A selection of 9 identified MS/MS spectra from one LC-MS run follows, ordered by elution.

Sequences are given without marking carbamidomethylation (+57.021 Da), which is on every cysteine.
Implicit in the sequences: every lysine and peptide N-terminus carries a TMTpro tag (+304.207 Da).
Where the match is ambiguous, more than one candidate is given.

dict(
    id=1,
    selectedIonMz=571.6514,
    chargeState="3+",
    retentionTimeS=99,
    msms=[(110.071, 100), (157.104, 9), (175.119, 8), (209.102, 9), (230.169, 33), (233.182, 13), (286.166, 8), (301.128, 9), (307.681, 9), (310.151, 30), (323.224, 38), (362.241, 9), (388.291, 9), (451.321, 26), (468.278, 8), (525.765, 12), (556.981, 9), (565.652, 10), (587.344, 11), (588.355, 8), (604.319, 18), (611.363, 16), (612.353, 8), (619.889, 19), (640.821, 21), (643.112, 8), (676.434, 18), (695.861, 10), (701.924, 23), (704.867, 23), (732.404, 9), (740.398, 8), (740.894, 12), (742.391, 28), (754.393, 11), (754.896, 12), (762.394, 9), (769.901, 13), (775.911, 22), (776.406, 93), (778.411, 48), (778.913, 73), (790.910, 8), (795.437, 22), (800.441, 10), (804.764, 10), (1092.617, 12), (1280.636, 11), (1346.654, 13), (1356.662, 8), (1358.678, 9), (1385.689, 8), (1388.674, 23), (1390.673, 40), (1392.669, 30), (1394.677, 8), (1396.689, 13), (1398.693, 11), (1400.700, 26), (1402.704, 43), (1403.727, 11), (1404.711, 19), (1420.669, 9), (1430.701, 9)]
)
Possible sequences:
* CRPVTPSCK	fairly confident, 90%
Backbone bonds with an ion: 3 of 8
Protein's organism: Homo sapiens
Precursor neutral mass: 1711.932 Da
Assigned peaks: 778.41 y4-NH3; 451.32 y1; 795.44 y4; 604.32 b2-NH3; 1092.62 y7; 800.44 b4-NH3; 565.65 precursor-H2O+++

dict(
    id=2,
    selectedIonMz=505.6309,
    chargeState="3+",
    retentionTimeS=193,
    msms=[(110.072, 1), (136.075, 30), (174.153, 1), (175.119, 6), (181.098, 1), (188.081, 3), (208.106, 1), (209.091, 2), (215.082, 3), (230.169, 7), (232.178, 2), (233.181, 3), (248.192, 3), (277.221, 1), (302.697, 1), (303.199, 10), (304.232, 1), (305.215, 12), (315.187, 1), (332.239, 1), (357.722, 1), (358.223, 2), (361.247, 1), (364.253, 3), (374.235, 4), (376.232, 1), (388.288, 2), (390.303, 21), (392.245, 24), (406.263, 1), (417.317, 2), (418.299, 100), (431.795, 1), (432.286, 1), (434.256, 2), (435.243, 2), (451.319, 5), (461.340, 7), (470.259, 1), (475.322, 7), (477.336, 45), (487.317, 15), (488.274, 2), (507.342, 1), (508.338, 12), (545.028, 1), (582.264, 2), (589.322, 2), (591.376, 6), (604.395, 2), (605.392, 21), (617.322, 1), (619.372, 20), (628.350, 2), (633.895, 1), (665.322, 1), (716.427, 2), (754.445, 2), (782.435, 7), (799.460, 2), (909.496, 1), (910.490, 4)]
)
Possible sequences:
* SNLYQPGK	confident, 99%
Backbone bonds with an ion: 6 of 7
Protein's organism: Homo sapiens
Precursor neutral mass: 1513.871 Da
Assigned peaks: 136.08 imm Y; 392.25 b1; 605.39 y3; 619.37 b3; 305.22 cleaved tag; 508.34 y2; 303.20 y3++; 782.44 b4; 591.38 a3; 451.32 y1; 910.49 b5; 364.25 a1; 488.27 b2-H2O; 716.43 y4-NH3

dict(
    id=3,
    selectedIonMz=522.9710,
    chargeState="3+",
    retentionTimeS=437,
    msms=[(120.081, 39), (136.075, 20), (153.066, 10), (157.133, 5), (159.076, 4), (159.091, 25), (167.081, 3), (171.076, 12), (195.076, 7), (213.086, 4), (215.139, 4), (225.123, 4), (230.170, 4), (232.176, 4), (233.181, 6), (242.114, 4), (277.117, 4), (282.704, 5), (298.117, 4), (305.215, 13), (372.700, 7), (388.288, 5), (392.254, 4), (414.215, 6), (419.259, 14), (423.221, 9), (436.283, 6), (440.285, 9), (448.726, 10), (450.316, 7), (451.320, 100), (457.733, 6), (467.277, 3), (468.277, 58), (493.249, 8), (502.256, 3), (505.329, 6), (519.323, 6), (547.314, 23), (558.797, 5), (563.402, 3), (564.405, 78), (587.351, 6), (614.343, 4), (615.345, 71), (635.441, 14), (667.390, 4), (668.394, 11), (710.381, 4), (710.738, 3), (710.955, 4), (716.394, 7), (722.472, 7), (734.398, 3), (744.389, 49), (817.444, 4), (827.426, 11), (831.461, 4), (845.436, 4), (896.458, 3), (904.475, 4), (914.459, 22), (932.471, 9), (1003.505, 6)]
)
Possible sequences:
* YFETSALK	confident, 99%
Backbone bonds with an ion: 7 of 7
Protein's organism: Homo sapiens
Precursor neutral mass: 1565.891 Da
Assigned peaks: 451.32 y1; 564.41 y2; 615.35 b2; 468.28 b1; 744.39 b3; 120.08 imm F; 914.46 b5-H2O; 136.08 imm Y; 635.44 y3; 305.22 cleaved tag; 827.43 b4-H2O; 932.47 b5; 440.29 a1; 716.39 a3; 722.47 y4; 587.35 a2; 1003.51 b6; 282.70 y2++; 159.08 int(SA); 904.48 a5; 845.44 b4; 277.12 int(FE); 817.44 a4

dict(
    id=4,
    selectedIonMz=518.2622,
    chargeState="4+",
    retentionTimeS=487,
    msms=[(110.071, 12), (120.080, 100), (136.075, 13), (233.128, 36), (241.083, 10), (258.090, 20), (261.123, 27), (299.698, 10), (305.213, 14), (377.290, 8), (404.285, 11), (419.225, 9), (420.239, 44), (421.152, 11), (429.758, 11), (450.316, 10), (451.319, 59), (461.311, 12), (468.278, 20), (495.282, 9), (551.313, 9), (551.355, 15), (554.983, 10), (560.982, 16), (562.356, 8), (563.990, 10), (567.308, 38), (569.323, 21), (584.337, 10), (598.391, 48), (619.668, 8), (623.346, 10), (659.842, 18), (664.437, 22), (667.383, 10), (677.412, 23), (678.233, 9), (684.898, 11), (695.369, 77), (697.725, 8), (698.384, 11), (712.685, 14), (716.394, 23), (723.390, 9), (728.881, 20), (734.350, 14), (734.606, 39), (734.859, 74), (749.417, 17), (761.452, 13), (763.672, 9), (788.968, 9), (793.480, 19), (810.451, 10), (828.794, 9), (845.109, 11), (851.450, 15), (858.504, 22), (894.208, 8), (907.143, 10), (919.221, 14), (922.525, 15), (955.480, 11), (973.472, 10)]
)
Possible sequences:
* YTFPCPYCPEK	confident, 99%
Backbone bonds with an ion: 7 of 10
Protein's organism: Homo sapiens
Precursor neutral mass: 2069.020 Da
Assigned peaks: 120.08 imm F; 451.32 y1; 677.41 y3; 716.39 b3; 569.32 b2; 468.28 b1; 305.21 cleaved tag; 136.08 imm Y; 698.38 b3-H2O; 421.15 int(CPY); 973.47 b5; 551.31 b2-H2O; 419.23 y4++; 678.23 int(PCPYC)

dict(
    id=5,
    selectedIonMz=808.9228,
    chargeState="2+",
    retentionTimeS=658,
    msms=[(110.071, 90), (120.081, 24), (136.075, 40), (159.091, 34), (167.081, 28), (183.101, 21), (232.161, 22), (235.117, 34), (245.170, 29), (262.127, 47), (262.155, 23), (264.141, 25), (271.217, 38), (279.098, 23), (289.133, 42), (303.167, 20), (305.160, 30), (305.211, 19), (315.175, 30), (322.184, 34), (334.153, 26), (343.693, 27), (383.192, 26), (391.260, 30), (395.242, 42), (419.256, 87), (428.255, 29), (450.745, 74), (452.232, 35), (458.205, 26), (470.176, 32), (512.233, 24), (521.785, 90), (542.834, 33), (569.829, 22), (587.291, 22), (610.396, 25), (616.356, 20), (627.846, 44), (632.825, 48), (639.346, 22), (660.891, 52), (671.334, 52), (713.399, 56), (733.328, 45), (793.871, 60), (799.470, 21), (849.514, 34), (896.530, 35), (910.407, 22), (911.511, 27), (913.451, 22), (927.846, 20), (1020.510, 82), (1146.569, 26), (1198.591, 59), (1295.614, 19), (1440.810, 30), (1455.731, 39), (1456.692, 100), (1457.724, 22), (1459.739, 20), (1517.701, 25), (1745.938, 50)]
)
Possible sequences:
* NPTSIEYWFR	fairly confident, 90%
Backbone bonds with an ion: 4 of 9
Protein's organism: Homo sapiens
Precursor neutral mass: 1615.831 Da
Assigned peaks: 419.26 b1; 1198.59 y9; 671.33 y4; 136.08 imm Y; 322.18 y2; 159.09 imm W; 305.16 y2-NH3; 391.26 a1; 120.08 imm F; 913.45 y6; 799.47 b5-H2O; 305.21 cleaved tag

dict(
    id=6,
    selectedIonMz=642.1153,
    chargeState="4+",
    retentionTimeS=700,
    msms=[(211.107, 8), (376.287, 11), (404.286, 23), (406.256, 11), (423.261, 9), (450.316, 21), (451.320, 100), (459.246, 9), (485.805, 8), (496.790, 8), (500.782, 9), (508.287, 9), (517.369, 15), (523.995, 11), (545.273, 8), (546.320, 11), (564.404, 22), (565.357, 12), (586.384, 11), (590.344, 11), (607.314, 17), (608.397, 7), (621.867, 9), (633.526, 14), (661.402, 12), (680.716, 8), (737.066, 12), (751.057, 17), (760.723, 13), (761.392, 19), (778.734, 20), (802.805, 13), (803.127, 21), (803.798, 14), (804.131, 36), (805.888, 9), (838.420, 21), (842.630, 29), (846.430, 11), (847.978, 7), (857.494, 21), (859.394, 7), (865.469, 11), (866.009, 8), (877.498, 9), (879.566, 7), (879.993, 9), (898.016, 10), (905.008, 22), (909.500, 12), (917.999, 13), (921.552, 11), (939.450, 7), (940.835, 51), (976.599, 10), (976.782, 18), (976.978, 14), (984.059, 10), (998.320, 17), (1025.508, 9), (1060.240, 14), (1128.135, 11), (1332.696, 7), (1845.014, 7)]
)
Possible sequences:
* VISTM(+15.99)SVGIDHLALDEIK	fairly confident, 90%
Backbone bonds with an ion: 7 of 17
Protein's organism: Homo sapiens
Precursor neutral mass: 2564.432 Da
Assigned peaks: 451.32 y1; 404.29 b1; 564.40 y2; 857.49 y13++; 517.37 b2; 586.38 b3-H2O; 921.55 y5; 376.29 a1; 621.87 y8++

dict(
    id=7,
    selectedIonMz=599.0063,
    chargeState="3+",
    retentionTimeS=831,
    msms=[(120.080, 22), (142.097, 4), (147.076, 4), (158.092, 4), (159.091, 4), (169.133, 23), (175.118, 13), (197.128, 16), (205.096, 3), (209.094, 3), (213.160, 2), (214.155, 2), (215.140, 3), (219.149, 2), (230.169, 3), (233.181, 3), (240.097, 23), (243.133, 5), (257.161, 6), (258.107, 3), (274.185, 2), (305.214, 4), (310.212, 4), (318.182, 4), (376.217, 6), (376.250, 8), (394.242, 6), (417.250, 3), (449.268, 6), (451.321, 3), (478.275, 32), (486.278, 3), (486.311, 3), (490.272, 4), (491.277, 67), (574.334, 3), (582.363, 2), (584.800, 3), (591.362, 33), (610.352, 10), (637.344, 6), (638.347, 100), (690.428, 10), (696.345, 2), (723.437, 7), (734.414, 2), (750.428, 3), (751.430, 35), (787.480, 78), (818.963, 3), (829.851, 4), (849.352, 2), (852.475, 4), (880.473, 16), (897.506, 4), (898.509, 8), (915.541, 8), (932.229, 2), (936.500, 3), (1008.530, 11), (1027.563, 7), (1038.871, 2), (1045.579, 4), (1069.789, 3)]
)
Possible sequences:
* ADFLEQPVLGFVR	confident, 99%
Backbone bonds with an ion: 11 of 12
Protein's organism: Homo sapiens
Precursor neutral mass: 1793.997 Da
Assigned peaks: 638.35 b3; 787.48 y7; 491.28 b2; 751.43 b4; 591.36 y5; 478.28 y4; 240.10 int(EQ-H2O); 169.13 int(PV-CO); 120.08 imm F; 880.47 b5; 197.13 int(PV); 175.12 y1; 1008.53 b6; 610.35 a3; 690.43 y6; 898.51 y8-NH3; 915.54 y8; 376.25 b1; 723.44 a4; 1027.56 y9-NH3; 257.16 y2-NH3; 394.24 y7++; 243.13 int(LE); 318.18 int(LGF); 310.21 int(PVL); 305.21 cleaved tag; 852.48 a5; 158.09 y1-NH3; 574.33 y5-NH3; 205.10 int(GF); 258.11 int(EQ); 417.25 int(VLGF); 215.14 int(LE-CO); 274.19 y2; 213.16 int(VL)

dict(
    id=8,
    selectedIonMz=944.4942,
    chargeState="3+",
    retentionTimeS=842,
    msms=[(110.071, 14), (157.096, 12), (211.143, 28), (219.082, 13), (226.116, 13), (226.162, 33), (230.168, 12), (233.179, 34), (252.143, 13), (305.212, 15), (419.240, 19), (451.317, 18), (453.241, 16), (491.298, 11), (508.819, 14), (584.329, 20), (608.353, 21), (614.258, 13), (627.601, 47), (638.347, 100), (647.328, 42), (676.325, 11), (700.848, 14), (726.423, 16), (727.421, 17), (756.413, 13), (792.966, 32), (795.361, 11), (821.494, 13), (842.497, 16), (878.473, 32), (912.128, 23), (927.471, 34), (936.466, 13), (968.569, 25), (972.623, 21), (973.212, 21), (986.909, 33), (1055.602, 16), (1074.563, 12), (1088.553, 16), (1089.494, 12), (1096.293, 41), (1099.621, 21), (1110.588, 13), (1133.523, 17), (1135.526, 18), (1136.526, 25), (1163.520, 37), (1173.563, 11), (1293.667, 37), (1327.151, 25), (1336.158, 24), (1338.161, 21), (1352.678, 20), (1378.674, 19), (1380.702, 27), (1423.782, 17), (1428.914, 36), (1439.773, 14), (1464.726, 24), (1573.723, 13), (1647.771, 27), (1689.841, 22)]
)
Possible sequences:
* FADTRPWDPLNDMIQFEK	fairly confident, 90%
Backbone bonds with an ion: 6 of 17
Protein's organism: Homo sapiens
Precursor neutral mass: 2830.461 Da
Assigned peaks: 638.35 b3; 647.33 b8++; 1293.67 b8; 226.16 y1++; 878.47 b5-NH3; 968.57 y5; 1099.62 y6; 419.24 y4-H2O++; 451.32 y1; 727.42 y3; 1423.78 y9-H2O; 1088.55 y15-H2O++; 305.21 cleaved tag

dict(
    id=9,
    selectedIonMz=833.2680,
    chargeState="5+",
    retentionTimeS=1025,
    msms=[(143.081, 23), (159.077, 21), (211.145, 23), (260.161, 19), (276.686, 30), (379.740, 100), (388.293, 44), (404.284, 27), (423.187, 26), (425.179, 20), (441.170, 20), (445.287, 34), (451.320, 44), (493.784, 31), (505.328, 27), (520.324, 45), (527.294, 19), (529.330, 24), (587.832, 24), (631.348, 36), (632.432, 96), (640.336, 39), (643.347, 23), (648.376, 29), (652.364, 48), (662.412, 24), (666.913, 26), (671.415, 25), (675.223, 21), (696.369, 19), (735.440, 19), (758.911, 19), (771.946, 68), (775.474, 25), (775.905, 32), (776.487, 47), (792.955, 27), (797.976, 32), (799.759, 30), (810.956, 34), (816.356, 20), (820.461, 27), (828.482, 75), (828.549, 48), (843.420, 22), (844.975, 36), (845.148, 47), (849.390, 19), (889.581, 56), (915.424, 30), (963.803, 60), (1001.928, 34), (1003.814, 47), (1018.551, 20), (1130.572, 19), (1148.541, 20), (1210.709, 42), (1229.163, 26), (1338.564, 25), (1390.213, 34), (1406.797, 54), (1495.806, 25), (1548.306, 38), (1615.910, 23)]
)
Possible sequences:
* VTLSALDTSESSFTPLVVIELAQDVKEETK	fairly confident, 90%
Backbone bonds with an ion: 10 of 29
Protein's organism: Homo sapiens
Precursor neutral mass: 4161.304 Da
Assigned peaks: 828.48 y9++; 889.58 b6; 776.49 b5; 451.32 y1; 276.69 y2++; 792.96 y8++; 505.33 b2; 404.28 b1; 671.42 y6++; 1495.81 b12; 662.41 y6-H2O++

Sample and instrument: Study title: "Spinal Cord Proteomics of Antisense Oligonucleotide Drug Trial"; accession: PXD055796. The sample derives from Homo sapiens. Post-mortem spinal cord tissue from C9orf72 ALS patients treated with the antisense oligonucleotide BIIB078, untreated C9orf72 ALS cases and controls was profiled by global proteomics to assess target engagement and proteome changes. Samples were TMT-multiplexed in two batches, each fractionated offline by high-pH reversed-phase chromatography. Conditions of this sample: run type: fraction series; material: spinal cord tissue; extract: high-pH reversed-phase peptide fraction; fraction: 05. Protease used: trypsin. Instrument and fragmentation method: Orbitrap Astral, HCD.